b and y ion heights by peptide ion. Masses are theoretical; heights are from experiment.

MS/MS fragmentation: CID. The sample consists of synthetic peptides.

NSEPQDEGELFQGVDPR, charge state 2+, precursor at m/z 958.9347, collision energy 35
[272.172, 170] "y2"
[331.125, 20] "b3"
[387.199, 90] "y3"
[486.267, 10] "y4"
[543.289, 140] "y5"
[556.236, 10] "b5"
[671.263, 190] "b6"
[793.876, 999] "y14++"
[800.306, 70] "b7"
[818.416, 230] "y7"
[857.327, 20] "b8"
[858.397, 80] "y15++"
[901.913, 20] "y16++"
[931.500, 170] "y8"
[986.370, 40] "b9"
[1060.542, 40] "y9"
[1099.454, 80] "b10"
[1117.564, 200] "y10"
[1246.522, 220] "b11"
[1361.633, 60] "y12"
[1374.581, 110] "b12"
[1431.602, 20] "b13"
[1530.671, 200] "b14"
[1586.745, 160] "y14"
[1645.698, 420] "b15"

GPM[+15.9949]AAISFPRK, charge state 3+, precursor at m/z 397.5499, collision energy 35
[155.081, 70] "b2"
[200.637, 50] "y3++"
[274.171, 60] "y4++"
[302.117, 20] "b3"
[303.214, 10] "y2"
[317.687, 160] "y5++"
[373.154, 50] "b4"
[374.229, 80] "y6++"
[400.267, 50] "y3"
[409.748, 120] "y7++"
[444.191, 160] "b5"
[445.266, 669] "y8++"
[518.784, 999] "y9++"
[522.768, 20] "b10++"
[547.335, 80] "y4"
[557.275, 80] "b6"
[567.310, 20] "y10++"
[634.367, 180] "y5"
[644.307, 80] "b7"
[747.451, 20] "y6"

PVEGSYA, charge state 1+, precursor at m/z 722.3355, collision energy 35
[253.118, 62] "y2"
[326.171, 359] "b3"
[340.150, 31] "y3"
[383.193, 484] "b4"
[397.172, 31] "y4"
[470.225, 562] "b5"
[526.214, 593] "y5"
[625.283, 62] "y6"
[633.288, 999] "b6"

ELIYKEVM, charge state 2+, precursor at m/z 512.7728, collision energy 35
[150.058, 733] "y1"
[243.134, 100] "b2"
[356.218, 67] "b3"
[378.169, 366] "y3"
[391.709, 67] "y6++"
[438.247, 599] "b7++"
[448.252, 67] "y7++"
[506.264, 67] "y4"
[782.412, 233] "y6"
[875.487, 999] "b7"

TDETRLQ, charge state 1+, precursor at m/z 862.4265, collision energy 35
[346.124, 10] "b3"
[416.262, 10] "y3"
[447.172, 10] "b4"
[517.309, 539] "y4"
[603.273, 240] "b5"
[646.352, 999] "y5"
[716.357, 200] "b6"
[761.379, 10] "y6"

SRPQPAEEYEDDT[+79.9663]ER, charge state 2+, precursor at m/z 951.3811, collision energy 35
[304.162, 260] "y2"
[341.193, 40] "b3"
[383.696, 20] "b7++"
[448.217, 20] "b8++"
[469.252, 130] "b4"
[485.176, 100] "y3"
[529.749, 90] "b9++"
[566.305, 40] "b5"
[594.270, 20] "b10++"
[600.203, 210] "y4"
[633.214, 40] "y9++"
[637.342, 80] "b6"
[651.784, 100] "b11++"
[668.732, 40] "y10++"
[709.297, 20] "b12++"
[715.229, 150] "y5"
[717.259, 20] "y11++"
[766.384, 200] "b7"
[781.288, 80] "y12++"
[799.804, 40] "b13++"
[829.815, 40] "y13++"
[844.272, 60] "y6"
[864.325, 60] "b14++"
[895.427, 659] "b8"
[907.865, 140] "y14++"
[1007.335, 120] "y7"
[1058.490, 100] "b9"
[1136.378, 50] "y8"
[1187.533, 270] "b10"
[1265.421, 20] "y9"
[1302.560, 999] "b11"
[1336.458, 40] "y10"
[1417.587, 430] "b12"
[1433.510, 100] "y11"
[1561.569, 140] "y12"
[1598.601, 130] "b13"
[1658.622, 180] "y13"
[1727.643, 130] "b14"

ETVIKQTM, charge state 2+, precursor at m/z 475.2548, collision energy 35
[150.058, 216] "y1"
[231.098, 102] "b2"
[251.106, 204] "y2"
[254.133, 11] "y4++"
[310.675, 11] "y5++"
[330.166, 91] "b3"
[350.205, 114] "b6++"
[360.210, 238] "y6++"
[379.165, 125] "y3"
[400.729, 148] "b7++"
[410.733, 102] "y7++"
[443.250, 601] "b4"
[507.260, 999] "y4"
[571.345, 34] "b5"
[620.344, 352] "y5"
[699.404, 57] "b6"
[719.412, 261] "y6"
[800.451, 216] "b7"

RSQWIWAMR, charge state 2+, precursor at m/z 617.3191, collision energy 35
[175.119, 111] "y1"
[244.140, 333] "b2"
[306.159, 55] "y2"
[372.199, 111] "b3"
[377.197, 111] "y3"
[429.224, 111] "b6++"
[464.743, 111] "b7++"
[530.263, 166] "b8++"
[539.269, 55] "y8++"
[558.278, 278] "b4"
[563.276, 333] "y4"
[671.362, 666] "b5"
[676.360, 222] "y5"
[857.442, 611] "b6"
[862.439, 333] "y6"
[928.479, 721] "b7"
[990.498, 333] "y7"
[1059.519, 999] "b8"
[1077.530, 777] "y8"

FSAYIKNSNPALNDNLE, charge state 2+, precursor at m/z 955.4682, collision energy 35
[375.187, 20] "y3"
[469.208, 30] "b4"
[490.214, 30] "y4"
[582.292, 100] "b5"
[597.301, 10] "b11++"
[604.257, 150] "y5"
[653.843, 10] "b12++"
[664.826, 20] "y12++"
[710.387, 40] "b6"
[710.865, 50] "b13++"
[717.341, 140] "y6"
[721.368, 90] "y13++"
[768.378, 50] "b14++"
[788.378, 40] "y7"
[802.899, 50] "y14++"
[824.430, 90] "b7"
[825.400, 200] "b15++"
[838.418, 70] "y15++"
[881.942, 969] "b16++"
[885.431, 999] "y8"
[911.462, 150] "b8"
[999.474, 110] "y9"
[1025.505, 909] "b9"
[1086.506, 40] "y10"
[1122.558, 40] "b10"
[1193.595, 180] "b11"
[1200.549, 110] "y11"
[1306.679, 410] "b12"
[1328.644, 180] "y12"
[1420.722, 90] "b13"
[1441.728, 60] "y13"
[1535.749, 60] "b14"

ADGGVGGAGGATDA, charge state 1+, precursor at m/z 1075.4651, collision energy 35
[301.114, 20] "b4"
[400.183, 20] "b5"
[434.188, 10] "y5"
[491.210, 30] "y6"
[514.226, 30] "b7"
[562.247, 70] "y7"
[585.263, 210] "b8"
[619.268, 100] "y8"
[642.284, 80] "b9"
[676.290, 999] "y9"
[699.306, 70] "b10"
[770.343, 280] "b11"
[775.358, 90] "y10"
[832.380, 100] "y11"
[871.390, 390] "b12"
[889.401, 480] "y12"
[986.417, 799] "b13"
[1004.428, 20] "y13"